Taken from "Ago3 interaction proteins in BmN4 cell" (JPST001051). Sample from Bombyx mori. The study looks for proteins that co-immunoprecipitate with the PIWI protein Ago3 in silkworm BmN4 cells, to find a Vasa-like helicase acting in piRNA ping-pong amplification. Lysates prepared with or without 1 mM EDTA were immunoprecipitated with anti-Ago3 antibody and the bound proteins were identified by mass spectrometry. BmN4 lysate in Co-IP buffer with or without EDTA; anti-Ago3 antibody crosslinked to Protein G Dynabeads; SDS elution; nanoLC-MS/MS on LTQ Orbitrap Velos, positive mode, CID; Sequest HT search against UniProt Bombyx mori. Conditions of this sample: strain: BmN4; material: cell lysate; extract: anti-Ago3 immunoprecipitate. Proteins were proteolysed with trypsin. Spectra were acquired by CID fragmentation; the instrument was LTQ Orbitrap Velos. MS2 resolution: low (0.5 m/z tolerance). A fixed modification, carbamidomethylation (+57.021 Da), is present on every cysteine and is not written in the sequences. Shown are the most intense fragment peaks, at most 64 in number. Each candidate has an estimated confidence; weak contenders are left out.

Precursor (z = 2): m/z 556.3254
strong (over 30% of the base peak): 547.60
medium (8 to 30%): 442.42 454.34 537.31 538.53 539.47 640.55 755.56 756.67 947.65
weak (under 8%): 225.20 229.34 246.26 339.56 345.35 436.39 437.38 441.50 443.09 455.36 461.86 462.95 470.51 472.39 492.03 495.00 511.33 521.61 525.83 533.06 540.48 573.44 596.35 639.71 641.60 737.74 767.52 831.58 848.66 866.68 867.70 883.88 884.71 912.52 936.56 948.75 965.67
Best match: EVKDTPPVVK (confidence 99%)
Modifications: none
Elemental formula: C50H86N12O16
Monoisotopic mass: 1110.6285 Da
Error: +7.0 ppm
Residues the ladder does not order: V2-K3, P7-V8, V9-K10
Peak annotations:
  246.26 y2
  442.42 y4
  539.47 y5
  640.55 y6
  755.56 y7
  492.03 y9 2+
  472.39 b4
  573.44 b5
  454.34 b4-H2O
  947.65 b9-H2O
  547.60 prec-H2O 2+
  540.48 y5 13C
  641.60 y6 13C
  756.67 y7 13C